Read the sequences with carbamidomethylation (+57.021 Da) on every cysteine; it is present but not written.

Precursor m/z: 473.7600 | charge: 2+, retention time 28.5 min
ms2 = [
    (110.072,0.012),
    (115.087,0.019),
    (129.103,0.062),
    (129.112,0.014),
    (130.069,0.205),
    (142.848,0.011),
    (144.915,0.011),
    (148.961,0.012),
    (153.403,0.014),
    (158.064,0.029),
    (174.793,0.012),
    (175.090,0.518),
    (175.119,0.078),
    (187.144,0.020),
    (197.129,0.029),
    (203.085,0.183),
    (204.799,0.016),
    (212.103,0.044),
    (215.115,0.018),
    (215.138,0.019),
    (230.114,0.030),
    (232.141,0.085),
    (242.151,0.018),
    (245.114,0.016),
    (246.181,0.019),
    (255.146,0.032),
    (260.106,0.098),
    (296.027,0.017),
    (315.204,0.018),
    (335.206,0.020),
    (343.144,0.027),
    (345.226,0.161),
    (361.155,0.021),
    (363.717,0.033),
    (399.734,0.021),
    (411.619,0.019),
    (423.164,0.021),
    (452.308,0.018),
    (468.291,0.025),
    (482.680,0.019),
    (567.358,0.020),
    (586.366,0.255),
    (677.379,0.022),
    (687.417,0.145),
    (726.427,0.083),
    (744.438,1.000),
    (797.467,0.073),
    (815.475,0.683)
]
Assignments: 175.090 (a(2)+) | 175.119 (y(1)+) | 187.144 (int(TL-CO)) | 197.129 (int(TL-H2O)) | 203.085 (b(2)+) | 212.103 (int(AGT-H2O)) | 215.115 (y(2)-NH3+) | 215.138 (int(TL)) | 230.114 (int(AGT)) | 232.141 (y(2)+) | 242.151 (int(LQ)) | 260.106 (b(3)+) | 335.206 (y(6)-H2O++) | 343.144 (b(4)-H2O+) | 345.226 (y(3)+) | 361.155 (b(4)+) | 363.717 (y(7)-H2O++) | 586.366 (y(5)+) | 687.417 (y(6)+) | 726.427 (y(7)-H2O+) | 744.438 (y(7)+) | 797.467 (y(8)-H2O+) | 815.475 (y(8)+)
ID: MAGTLQLGR - 99%
Calculated mass: 945.5066 Da
Precursor mass error: -1.2 ppm
Share of listed intensity explained: 84%
From protein: Hyaluronidase-1 (HYAL1, Q12794)

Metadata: This one is from Homo sapiens. Fragmentation | HCD.